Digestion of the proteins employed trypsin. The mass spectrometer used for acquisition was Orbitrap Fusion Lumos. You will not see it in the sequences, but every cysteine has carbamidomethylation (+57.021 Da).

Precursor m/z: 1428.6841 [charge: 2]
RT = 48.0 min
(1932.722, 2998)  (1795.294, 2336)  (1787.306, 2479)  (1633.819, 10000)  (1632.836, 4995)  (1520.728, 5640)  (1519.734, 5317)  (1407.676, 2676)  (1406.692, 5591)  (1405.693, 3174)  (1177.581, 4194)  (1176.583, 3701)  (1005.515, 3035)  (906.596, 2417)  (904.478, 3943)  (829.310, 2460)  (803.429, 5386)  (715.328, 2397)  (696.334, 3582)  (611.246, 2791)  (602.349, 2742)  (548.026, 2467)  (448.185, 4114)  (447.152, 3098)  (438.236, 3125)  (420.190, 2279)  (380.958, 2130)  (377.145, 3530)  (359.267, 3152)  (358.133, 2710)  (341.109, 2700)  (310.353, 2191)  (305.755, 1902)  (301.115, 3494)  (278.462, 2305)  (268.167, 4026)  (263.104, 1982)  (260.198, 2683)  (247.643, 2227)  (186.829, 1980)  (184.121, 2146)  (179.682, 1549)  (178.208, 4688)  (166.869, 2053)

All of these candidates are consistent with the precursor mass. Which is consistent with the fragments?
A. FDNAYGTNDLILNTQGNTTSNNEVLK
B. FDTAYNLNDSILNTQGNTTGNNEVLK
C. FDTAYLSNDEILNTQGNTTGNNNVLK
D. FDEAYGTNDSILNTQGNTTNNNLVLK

Result: A, FDNAYGTNDLILNTQGNTTSNNEVLK. The matched b and y ions number 14 for A, 4 for B, 3 for C and 3 for D.

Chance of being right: 99%
Ion assignments: y2 at 260.198, b2 at 263.104, DNA internal at 301.115, y3 at 359.267, b3 at 377.145, a4 at 420.190, b4 at 448.185, y5 at 602.349, b5 at 611.246, y7 at 803.429, y8 at 904.478, y9 at 1005.515, y11 at 1176.583, y11 iso1 at 1177.581, y13 at 1405.693, y14 at 1519.734, y14 iso1 at 1520.728, y15 at 1632.836